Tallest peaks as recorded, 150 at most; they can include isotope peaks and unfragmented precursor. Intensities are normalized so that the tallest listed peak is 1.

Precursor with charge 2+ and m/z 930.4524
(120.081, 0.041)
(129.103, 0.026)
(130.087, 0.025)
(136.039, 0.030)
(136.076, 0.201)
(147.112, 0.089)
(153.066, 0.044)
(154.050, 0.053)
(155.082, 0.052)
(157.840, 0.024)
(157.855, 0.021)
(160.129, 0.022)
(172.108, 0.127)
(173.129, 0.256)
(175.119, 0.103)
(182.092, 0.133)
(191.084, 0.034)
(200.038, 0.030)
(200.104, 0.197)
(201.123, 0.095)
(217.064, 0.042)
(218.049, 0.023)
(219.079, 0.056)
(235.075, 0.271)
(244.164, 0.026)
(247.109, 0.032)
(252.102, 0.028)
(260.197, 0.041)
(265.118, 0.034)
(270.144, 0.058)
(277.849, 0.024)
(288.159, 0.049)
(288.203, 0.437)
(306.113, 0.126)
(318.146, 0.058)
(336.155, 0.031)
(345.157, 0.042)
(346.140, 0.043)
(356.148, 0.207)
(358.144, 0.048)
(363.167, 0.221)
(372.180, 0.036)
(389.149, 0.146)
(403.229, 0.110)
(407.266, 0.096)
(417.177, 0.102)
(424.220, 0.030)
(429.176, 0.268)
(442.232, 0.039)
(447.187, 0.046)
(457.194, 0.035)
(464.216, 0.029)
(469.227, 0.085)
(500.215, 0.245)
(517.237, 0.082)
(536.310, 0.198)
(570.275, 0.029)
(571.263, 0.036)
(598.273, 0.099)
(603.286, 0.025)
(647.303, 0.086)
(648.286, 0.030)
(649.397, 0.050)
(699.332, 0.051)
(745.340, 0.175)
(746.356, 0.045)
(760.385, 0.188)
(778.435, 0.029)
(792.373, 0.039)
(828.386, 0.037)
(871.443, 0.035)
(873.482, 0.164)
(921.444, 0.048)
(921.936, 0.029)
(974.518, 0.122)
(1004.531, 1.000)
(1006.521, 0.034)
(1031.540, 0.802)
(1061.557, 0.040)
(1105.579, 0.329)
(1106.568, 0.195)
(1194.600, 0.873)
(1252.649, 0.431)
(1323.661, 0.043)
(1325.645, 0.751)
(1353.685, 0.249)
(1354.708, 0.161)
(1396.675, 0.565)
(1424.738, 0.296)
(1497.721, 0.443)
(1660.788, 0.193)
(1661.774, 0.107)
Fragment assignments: 175.119: y1, 288.203: y2, 403.229: y3, 647.303: y5, 760.385: y6, 974.518: y8, 1031.540: y9, 1194.600: y10, 1325.645: y11, 1396.675: y12, 1497.721: y13, 1660.788: y14, 200.104: b2, 363.167: b3, 464.216: b4, 182.092: b2-H2O, 345.157: b3-H2O, 346.140: b3-NH3, 447.187: b4-NH3, 517.237: b5-H2O, 648.286: b6-H2O, 172.108: a2, 921.444: p-H2O 2+, 247.109: internal YT-H2O, 265.118: internal YT, 318.146: internal AYT-H2O, 336.155: internal AYT, 136.076: Imm-Y
Putative peptide: QAYTAMYGTLLEDDLR
Probability correct: 0.90
Formula: C81H126N20O28S
Share of listed intensity explained: 47%
Cleavages seen: 12 of 15
Neutral mass: 1858.890 Da

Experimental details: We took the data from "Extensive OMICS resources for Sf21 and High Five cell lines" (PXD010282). Species listed for the study: Spodoptera frugiperda and Trichoplusia ni. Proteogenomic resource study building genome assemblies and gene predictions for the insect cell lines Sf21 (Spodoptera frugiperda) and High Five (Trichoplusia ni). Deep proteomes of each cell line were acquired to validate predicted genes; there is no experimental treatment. Recorded for this sample: strain: High Five; material: cells; extract: tryptic peptides, high pH reversed-phase prefractionated; method: MaxQuant Andromeda peak list, HCD FTMS. Proteolytic enzyme: trypsin. Fragment peaks have been charge-reduced to 1+ wherever their charge could be determined.